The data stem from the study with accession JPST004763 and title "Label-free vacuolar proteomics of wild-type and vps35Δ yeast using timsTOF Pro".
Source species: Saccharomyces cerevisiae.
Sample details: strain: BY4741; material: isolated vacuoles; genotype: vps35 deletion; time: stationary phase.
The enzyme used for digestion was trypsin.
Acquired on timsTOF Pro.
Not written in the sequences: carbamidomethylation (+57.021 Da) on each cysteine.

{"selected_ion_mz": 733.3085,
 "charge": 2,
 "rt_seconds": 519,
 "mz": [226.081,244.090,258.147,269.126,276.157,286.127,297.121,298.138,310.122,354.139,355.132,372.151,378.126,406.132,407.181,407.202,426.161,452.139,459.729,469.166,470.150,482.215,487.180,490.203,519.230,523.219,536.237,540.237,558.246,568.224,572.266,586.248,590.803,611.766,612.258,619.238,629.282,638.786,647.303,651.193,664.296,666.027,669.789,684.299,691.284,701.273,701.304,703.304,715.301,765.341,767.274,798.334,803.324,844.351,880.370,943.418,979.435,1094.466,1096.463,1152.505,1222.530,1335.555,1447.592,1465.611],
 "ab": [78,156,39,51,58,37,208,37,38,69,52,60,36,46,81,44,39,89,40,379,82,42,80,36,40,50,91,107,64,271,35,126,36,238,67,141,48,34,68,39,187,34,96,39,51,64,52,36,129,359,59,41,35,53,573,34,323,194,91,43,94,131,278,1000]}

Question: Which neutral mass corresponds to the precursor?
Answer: 1464.602 Da, the result of (m/z minus 1.00728) times 2.

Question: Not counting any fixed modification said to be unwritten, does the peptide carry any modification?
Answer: No, none.

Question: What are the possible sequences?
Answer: ENAGDVDTQEMEK
Assignment confidence: 0.99
Other possibilities: -

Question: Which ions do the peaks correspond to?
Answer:
b2-H2O: 226.081
b2: 244.090
y2-H2O: 258.147
y2: 276.157
b3-H2O: 297.121
b4-H2O: 354.139
b4-NH3: 355.132
b4: 372.151
y3: 407.202
b5-H2O: 469.166
b5-NH3: 470.150
b5: 487.180
y4: 536.237
b6: 586.248
y11++: 611.766
y5: 664.296
b7: 701.273
y6: 765.341
y7: 880.370
y8: 979.435
y9: 1094.466
y11: 1222.530
parent: 1465.611

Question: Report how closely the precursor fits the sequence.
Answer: The error is -1.0 ppm relative to the theoretical m/z of 733.3092.

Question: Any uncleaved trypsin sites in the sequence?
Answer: None.

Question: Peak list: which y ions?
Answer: y2, y3, y4, y5, y6, y7, y8, y9 and y11.

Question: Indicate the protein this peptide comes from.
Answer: Fluoride export protein 1 (FEX1, Q08913), residues 178 to 190 (shared; other genes: 1).